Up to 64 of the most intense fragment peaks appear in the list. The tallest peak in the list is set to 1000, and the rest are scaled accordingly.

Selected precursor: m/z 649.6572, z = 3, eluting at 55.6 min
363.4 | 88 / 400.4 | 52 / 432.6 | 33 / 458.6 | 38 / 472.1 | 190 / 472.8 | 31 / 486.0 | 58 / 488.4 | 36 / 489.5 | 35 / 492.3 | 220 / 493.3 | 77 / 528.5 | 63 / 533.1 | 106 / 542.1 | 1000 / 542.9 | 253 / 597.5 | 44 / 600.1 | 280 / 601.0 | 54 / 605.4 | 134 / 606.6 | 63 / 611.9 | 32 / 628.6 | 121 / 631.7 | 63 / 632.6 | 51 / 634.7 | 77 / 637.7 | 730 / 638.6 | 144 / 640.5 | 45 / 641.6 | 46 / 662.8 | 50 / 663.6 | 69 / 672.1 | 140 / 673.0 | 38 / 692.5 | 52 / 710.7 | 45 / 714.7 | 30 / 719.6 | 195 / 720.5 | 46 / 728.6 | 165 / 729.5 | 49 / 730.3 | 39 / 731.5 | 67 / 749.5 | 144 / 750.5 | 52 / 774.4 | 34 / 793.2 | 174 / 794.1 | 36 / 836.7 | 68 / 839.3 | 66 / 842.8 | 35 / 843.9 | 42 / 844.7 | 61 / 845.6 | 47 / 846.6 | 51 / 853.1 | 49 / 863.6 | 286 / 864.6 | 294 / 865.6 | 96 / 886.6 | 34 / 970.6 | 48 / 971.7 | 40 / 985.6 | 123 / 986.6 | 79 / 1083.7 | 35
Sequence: LEQVHFSELDGSLESTR [fairly high]
Calculated mass: 1945.9381 Da
Error: +6.0 ppm
Bond coverage: 10 of 16
Source protein: Sacsin (Sacs, Q9JLC8)
Location: 571-587
Labelled peaks: y_3 at 363.4; y_4 at 492.3; y_5 at 605.4; y_6 at 692.5; y_7 at 749.5; y_8 at 864.6; y_11++ at 597.5; y_15++ at 853.1; b_8 at 970.6; b_9 at 1083.7; b_9++ at 542.1; b_10++ at 600.1; b_11++ at 628.6; b_12++ at 672.1; b_13++ at 728.6; b_14++ at 793.2; b_15++ at 836.7; y_7-H2O at 731.5; b_13-H2O++ at 719.6; y_4 iso1 at 493.3; y_5 iso1 at 606.6; y_7 iso1 at 750.5; y_8 iso1 at 865.6

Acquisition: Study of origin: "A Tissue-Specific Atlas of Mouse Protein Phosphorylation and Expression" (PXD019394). organism=Mus musculus. Sample details: run type: fraction series; material: brain; extract: whole proteome, in-gel tryptic digest; fraction: 1. Enzymatic digestion was performed using trypsin. Instrument: LTQ Orbitrap; fragmentation: CID. Fragments were measured at unit resolution, so match them within 0.5 m/z.